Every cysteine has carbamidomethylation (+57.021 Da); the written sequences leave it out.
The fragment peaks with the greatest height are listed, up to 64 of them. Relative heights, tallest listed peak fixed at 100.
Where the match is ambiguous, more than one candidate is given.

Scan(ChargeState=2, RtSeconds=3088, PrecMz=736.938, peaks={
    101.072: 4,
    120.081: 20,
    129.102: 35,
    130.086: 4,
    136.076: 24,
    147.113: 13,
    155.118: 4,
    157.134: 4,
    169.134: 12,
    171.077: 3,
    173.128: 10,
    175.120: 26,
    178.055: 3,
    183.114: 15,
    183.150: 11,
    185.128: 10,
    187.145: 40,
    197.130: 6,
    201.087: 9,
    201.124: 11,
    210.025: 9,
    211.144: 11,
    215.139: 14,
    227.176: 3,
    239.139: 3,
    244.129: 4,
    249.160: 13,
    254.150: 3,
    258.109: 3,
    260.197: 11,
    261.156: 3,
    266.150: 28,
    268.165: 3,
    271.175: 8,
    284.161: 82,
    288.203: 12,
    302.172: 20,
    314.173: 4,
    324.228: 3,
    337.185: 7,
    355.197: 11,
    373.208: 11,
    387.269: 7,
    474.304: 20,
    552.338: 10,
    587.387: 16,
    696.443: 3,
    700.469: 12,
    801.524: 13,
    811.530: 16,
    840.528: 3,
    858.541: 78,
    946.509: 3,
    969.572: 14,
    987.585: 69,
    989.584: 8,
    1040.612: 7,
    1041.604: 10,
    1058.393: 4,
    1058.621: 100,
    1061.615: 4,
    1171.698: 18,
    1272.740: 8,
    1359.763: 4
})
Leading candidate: ISTIAEGTLLSVIR (99%)
Modifications: none | Molecular formula: C65H117N17O21 | Source protein: Ankyrin and armadillo repeat-containing protein (ANKAR, Q7Z5J8) | Position in protein: 1044-1057
Annotation:
m/z 157.134: internal IA-CO
m/z 173.128: a2+
m/z 175.120: y1+
m/z 183.114: b2-H2O+
m/z 185.128: internal IA
m/z 187.145: internal TI-CO
m/z 197.130: internal TI-H2O
m/z 201.087: internal AE
m/z 201.124: b2+
m/z 215.139: internal TI
m/z 227.176: internal LL
m/z 258.109: internal AEG
m/z 271.175: y2-NH3+
m/z 284.161: b3-H2O+
m/z 288.203: y2+
m/z 302.172: b3+
m/z 314.173: internal IAE
m/z 373.208: internal STIA
m/z 387.269: y3+
m/z 474.304: y4+
m/z 587.387: y5+
m/z 700.469: y6+
m/z 801.524: y7+
m/z 840.528: y8-H2O+
m/z 858.541: y8+
m/z 969.572: y9-H2O+
m/z 987.585: y9+
m/z 1040.612: y10-H2O+
m/z 1041.604: y10-NH3+
m/z 1058.621: y10+
m/z 1171.698: y11+
m/z 1272.740: y12+

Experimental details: Source organism: Homo sapiens. The peptides come from proteins digested with trypsin. Fragmented by HCD.